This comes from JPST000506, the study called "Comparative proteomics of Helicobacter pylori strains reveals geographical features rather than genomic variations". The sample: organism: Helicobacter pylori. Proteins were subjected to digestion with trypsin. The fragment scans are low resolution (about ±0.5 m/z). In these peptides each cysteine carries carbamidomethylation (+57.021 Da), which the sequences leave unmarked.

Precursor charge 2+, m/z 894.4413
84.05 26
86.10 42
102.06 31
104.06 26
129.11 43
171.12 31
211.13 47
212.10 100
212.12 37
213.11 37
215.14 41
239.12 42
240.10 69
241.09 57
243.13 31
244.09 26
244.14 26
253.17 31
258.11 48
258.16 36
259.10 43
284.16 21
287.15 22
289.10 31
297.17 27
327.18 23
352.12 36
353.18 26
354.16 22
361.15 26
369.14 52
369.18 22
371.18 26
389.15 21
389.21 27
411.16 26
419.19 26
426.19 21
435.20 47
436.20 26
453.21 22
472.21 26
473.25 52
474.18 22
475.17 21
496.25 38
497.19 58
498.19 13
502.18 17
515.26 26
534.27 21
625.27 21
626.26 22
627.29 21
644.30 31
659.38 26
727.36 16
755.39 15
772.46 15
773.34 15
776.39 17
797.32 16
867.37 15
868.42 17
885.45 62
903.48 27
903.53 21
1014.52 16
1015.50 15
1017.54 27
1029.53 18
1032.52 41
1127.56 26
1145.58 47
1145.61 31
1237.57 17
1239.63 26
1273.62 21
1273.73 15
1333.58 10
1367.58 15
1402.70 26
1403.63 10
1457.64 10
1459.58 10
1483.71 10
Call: QQEEQLEMLRNELK (98%)
Modified residues: none
Theoretical neutral mass: 1786.8883 Da
Precursor mass error: -11.3 ppm
Explained intensity: 31%
Bond coverage: 8 of 13
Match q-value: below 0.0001
Order not fixed by the main ion series: Q1-E3, R10-N11, E12-K14
Peak identities: imm(L/I) (86.10), imm(M) (104.06), y1-H2O (129.11), b2-H2O (239.12), b2-NH3 (240.10), b3-NH3 (369.14), y3-H2O (371.18), y3 (389.21), b4-H2O (497.19), b4 (515.26), b5-H2O (625.27), b5-NH3 (626.26), y5 (659.38), y6-NH3 (755.39), y6 (772.46), b7-H2O (867.37), b7-NH3 (868.42), y7 (903.48), y8-H2O (1014.52), y8 (1032.52), y9-H2O (1127.56), y9 (1145.58), y10 (1273.62), y11 (1402.70), y11 isotope (1403.63)